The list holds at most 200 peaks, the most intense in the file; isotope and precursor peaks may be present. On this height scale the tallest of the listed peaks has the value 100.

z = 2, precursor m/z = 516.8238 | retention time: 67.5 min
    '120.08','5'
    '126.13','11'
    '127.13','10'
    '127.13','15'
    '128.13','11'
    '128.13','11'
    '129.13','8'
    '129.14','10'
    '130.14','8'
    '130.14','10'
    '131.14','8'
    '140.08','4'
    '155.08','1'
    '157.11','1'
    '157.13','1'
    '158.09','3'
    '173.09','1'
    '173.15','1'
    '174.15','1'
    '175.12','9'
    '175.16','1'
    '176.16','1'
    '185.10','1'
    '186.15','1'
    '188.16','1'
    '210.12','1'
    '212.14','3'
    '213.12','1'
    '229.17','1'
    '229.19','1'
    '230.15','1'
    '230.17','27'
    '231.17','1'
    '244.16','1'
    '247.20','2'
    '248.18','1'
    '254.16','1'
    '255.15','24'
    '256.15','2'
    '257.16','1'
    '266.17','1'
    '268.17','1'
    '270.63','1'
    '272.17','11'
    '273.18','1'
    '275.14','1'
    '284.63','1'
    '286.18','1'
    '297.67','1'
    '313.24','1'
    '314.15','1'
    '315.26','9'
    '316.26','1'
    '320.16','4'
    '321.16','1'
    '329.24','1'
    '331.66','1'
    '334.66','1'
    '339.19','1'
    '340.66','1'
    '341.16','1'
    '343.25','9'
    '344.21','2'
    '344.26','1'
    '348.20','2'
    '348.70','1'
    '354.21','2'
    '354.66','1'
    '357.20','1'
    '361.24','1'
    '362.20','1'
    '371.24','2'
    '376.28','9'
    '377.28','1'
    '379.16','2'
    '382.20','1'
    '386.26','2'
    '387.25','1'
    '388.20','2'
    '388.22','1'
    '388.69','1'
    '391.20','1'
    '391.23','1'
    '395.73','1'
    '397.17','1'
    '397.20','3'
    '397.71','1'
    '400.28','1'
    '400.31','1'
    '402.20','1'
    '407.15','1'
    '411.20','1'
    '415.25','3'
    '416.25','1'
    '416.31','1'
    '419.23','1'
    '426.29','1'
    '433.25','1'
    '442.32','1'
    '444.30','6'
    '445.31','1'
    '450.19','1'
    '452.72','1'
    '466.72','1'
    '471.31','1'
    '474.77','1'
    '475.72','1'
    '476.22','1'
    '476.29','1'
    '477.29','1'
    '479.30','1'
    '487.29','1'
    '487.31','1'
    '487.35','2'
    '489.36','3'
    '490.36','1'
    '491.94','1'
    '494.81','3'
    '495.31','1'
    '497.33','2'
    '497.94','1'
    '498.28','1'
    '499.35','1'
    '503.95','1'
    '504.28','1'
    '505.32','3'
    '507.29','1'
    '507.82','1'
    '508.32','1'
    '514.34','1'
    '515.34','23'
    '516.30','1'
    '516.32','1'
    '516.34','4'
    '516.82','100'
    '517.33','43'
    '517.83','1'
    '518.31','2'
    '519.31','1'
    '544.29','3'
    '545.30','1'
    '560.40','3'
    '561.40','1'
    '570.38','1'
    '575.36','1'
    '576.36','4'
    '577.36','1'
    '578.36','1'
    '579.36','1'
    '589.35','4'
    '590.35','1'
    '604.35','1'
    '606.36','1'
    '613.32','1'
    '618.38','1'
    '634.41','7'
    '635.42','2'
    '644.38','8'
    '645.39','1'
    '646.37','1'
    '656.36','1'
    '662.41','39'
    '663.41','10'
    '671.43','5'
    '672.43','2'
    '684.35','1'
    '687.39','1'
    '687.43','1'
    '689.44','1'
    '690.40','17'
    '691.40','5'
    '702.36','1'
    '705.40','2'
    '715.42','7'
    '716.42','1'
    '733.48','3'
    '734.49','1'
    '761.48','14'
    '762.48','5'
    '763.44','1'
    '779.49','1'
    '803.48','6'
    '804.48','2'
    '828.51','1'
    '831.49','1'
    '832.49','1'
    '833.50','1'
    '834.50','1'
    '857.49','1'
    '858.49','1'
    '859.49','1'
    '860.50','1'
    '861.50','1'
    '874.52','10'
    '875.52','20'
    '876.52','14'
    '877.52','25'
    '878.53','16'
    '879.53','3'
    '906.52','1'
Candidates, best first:
* [TMT6plex]-ITAFVPR, 0.90
Modifications: a TMT 6/10/11-plex tag on the N-terminus; Elemental formula: C46[13C]4H82N11[15N]O11; Calculated monoisotopic mass: 1031.6331 Da; Source protein: Small ribosomal subunit protein uS12 (RpS23, Q8T3U2); Location: 81-87; Species: Drosophila melanogaster; Neutral mass: 1031.633 Da
Peak labels: {"120.08": "immonium F", "126.13": "reporter ion", "127.13": "reporter ion", "127.13": "reporter ion", "128.13": "reporter ion", "128.13": "reporter ion", "129.13": "reporter ion", "129.14": "reporter ion", "130.14": "reporter ion", "130.14": "reporter ion", "131.14": "reporter ion", "155.08": "internal TA-H2O", "157.11": "y1-H2O", "158.09": "y1-NH3", "173.09": "internal TA", "175.12": "y1", "230.17": "whole tag", "231.17": "whole tag 13C", "254.16": "y2-H2O", "255.15": "y2-NH3", "256.15": "y2-NH3 13C", "272.17": "y2", "273.18": "y2 13C", "315.26": "a1", "316.26": "a1 13C", "320.16": "internal TAF", "321.16": "internal TAF 13C", "343.25": "b1", "344.26": "b1 13C", "354.21": "y3-NH3", "371.24": "y3", "416.31": "a2", "419.23": "internal TAFV", "426.29": "b2-H2O", "444.30": "b2", "445.31": "b2 13C", "487.35": "a3", "497.33": "b3-H2O", "507.82": "p-H2O++", "508.32": "p-H2O++ 13C", "516.82": "p++", "517.33": "p++ 13C", "517.83": "p++ 13C2", "589.35": "y5", "590.35": "y5 13C", "634.41": "a4", "635.42": "a4 13C", "662.41": "b4", "663.41": "b4 13C", "690.40": "y6", "691.40": "y6 13C", "733.48": "a5", "734.49": "a5 13C", "761.48": "b5", "762.48": "b5 13C"}

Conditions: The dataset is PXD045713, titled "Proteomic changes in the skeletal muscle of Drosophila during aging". The origin of the sample is Drosophila melanogaster. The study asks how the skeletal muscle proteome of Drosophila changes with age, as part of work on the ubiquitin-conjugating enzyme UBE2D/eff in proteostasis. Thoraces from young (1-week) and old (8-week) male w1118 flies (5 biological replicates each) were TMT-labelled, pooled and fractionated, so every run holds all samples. The sample: run type: fraction series; strain: w1118; material: thorax (skeletal muscle), male; mixed conditions: age 1 week and 8 weeks; fraction: 14. Proteins were cut into peptides with trypsin. The instrument in this experiment was Orbitrap Fusion; ions were fragmented by HCD.